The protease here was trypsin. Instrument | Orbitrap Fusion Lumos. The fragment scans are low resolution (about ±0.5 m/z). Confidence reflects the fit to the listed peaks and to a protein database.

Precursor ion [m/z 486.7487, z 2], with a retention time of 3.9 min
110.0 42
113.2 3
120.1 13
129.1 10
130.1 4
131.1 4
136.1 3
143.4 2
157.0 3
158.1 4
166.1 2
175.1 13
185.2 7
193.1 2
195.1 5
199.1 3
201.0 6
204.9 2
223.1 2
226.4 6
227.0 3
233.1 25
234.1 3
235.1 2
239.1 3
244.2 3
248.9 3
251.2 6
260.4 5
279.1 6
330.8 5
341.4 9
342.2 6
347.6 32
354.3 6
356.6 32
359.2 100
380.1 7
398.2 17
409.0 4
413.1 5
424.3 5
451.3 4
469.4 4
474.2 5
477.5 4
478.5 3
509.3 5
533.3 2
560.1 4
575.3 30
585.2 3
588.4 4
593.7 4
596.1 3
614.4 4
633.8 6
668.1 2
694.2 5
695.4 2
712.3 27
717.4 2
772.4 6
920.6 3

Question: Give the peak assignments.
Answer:
m/z 175.1: y1 +R
m/z 359.2: y3 +PS
m/z 474.2: y4 +D
m/z 575.3: y5 +T
m/z 712.3: y6 +H
m/z 356.6: y6++
m/z 398.2: b3 +FIH
m/z 158.1: y1-NH3
m/z 380.1: b3-H2O
m/z 233.1: a2
m/z 347.6: y6-H2O++ or b6-H2O++
m/z 110.0: immonium H

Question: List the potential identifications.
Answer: FIHTDPSR (secure)

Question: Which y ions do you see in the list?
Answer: y1, y3, y4, y5 and y6.

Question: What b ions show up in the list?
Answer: b3.